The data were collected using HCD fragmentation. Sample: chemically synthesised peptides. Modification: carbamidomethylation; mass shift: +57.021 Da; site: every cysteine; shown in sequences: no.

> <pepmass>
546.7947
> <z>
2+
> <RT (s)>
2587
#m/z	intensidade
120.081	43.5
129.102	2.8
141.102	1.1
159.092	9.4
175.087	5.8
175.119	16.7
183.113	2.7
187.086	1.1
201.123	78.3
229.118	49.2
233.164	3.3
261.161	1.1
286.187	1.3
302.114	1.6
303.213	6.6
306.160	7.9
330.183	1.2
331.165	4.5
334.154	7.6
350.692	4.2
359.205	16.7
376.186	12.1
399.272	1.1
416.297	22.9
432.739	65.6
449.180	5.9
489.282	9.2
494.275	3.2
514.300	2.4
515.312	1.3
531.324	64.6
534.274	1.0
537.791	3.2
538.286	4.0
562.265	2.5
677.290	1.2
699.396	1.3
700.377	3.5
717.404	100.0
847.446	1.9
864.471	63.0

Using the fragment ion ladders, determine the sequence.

The precursor appears at m/z 546.7947 with charge 2+; its neutral mass is 1091.575 Da.

y series from the C-terminal end, starting value H2O + H+ (19.018):
y1 175.119: +156.101 = R
y2 303.213: +128.094 = K
y3 416.297: +113.084 = L/I
y4 531.324: +115.027 = D
y5 717.404: +186.080 = W
y6 864.471: +147.067 = F
Taking the last y ion from MH+ leaves 228.11 = a gap (could be D + L/I, or E + V, or M + P, in either order)

b ions read from the N-terminal end; the starting point is a proton (1.007):
b2 229.118: +228.111 = a gap (could be D + L/I, or E + V, or M + P, in either order)
b3 376.186: +147.068 = F
b4 562.265: +186.079 = W
b5 677.290: +115.025 = D
Delta mass, final b ion to full peptide (MH+ minus water): 397.28 = a gap (residues unknown)

These steps get as far as (228.111 Da)FWDLKR, leaving the gaps open. L stands for leucine or isoleucine, which have the same mass.

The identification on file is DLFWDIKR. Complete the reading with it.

228.111: DL, 228.111 by calculation
The peptide's calculated mass is 1091.576 Da.

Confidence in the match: confident, 99%
Assignments: 120.081 immonium F, 159.092 immonium W, 175.119 y1, 201.123 a2, 229.118 b2, 233.164 internal-LF-CO, 261.161 internal-LF, 286.187 y2-NH3, 302.114 internal-WD, 303.213 y2, 306.160 internal-FW-CO, 334.154 internal-FW, 350.692 y5-NH3++, 359.205 y5++, 376.186 b3, 399.272 y3-NH3, 416.297 y3, 432.739 y6++, 449.180 internal-FWD, 489.282 y7++, 514.300 y4-NH3, 531.324 y4, 534.274 a4, 537.791 parent-H2O++, 538.286 parent-NH3++, 562.265 b4, 677.290 b5, 699.396 y5-H2O, 700.377 y5-NH3, 717.404 y5, 847.446 y6-NH3, 864.471 y6